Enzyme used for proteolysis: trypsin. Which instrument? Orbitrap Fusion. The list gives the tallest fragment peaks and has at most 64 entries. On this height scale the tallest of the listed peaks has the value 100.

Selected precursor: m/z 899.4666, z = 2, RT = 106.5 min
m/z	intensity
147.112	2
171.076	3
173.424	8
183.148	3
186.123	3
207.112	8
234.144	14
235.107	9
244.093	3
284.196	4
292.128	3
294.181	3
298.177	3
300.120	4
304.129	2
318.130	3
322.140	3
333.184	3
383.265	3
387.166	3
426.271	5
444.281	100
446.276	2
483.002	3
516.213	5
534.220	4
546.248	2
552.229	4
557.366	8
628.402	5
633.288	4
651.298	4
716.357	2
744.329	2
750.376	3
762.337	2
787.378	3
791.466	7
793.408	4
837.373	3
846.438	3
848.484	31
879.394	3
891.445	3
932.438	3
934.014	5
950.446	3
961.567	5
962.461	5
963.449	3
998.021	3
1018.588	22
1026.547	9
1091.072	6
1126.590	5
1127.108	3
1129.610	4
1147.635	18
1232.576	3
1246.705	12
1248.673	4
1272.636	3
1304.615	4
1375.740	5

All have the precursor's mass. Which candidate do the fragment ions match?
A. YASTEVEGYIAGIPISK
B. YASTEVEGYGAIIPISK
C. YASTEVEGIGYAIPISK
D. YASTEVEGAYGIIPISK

Answer: C
Matched fragment ions of the b and y series: 14 for A, 14 for B, 17 for C and 14 for D.

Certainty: confident, 99%
Matched peaks:
- 147.112: y1
- 234.144: y2
- 444.281: y4
- 557.366: y5
- 628.402: y6
- 791.466: y7
- 848.484: y8
- 961.567: y9
- 1018.588: y10
- 1147.635: y11
- 1246.705: y12
- 1375.740: y13
- 235.107: b2
- 322.140: b3
- 552.229: b5
- 651.298: b6
- 950.446: b9
- 426.271: y4-H2O
- 1129.610: y11-H2O
- 304.129: b3-H2O
- 534.220: b5-H2O
- 633.288: b6-H2O
- 762.337: b7-H2O
- 932.438: b9-H2O
- 207.112: a2
- 292.128: int GYA
- 298.177: int PIS
- 300.120: int STE-H2O
- 318.130: int STE